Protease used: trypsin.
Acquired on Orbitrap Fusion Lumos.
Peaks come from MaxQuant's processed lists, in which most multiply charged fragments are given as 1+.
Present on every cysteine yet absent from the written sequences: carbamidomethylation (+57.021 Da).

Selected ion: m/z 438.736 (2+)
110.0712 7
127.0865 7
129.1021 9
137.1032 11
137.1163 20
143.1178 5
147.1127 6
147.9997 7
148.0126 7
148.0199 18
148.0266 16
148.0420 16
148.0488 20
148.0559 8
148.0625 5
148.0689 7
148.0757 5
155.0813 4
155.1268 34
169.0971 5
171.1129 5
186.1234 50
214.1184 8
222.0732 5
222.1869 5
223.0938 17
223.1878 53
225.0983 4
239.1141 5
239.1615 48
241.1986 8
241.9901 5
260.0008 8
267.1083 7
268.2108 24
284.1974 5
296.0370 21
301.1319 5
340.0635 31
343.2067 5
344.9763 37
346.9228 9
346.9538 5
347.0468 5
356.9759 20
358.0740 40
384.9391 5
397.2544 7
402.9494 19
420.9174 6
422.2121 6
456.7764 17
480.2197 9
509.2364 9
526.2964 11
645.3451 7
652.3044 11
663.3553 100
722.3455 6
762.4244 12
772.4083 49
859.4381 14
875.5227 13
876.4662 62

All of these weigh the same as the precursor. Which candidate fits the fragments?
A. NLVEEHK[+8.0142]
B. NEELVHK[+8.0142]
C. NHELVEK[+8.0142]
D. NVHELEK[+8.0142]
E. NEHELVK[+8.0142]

Result: D, NVHELEK[+8.0142].

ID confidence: 95%
Assignments: imm H at 110.0712 | y1-H2O+ at 137.1163 | y1+ at 155.1268 | a2+ at 186.1234 | b2+ at 214.1184 | y3+ at 397.2544 | b4+ at 480.2197 | HELE internal at 509.2364 | y4+ at 526.2964 | y5-H2O+ at 645.3451 | y5+ at 663.3553 | b6+ at 722.3455 | y6+ at 762.4244 | precursor+ at 876.4662